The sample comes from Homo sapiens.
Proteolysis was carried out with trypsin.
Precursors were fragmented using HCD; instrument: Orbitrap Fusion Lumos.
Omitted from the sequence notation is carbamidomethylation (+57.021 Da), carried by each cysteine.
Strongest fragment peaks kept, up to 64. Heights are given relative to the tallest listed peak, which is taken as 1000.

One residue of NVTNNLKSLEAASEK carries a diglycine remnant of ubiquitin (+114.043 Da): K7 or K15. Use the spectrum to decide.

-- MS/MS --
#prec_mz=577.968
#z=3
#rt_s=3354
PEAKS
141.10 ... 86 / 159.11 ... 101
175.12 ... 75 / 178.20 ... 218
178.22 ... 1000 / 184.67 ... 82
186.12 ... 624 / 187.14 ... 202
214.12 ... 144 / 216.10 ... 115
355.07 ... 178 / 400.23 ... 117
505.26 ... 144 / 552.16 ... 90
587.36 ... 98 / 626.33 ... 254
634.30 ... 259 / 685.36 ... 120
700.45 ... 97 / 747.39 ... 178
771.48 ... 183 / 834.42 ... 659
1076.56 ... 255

The modification lies on K7, hence NVTNNLK[GG]SLEAASEK. Checked against y6 at 634.30, y7 at 747.39 and y8 at 834.42: K7 fits, no fit for K15.

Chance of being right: 99%
Annotation: 186.12 is a2 | 214.12 is b2 | 216.10 is TN internal | 505.26 is y5 | 634.30 is y6 | 685.36 is b12²⁺ | 747.39 is y7 | 834.42 is y8 | 1076.56 is y9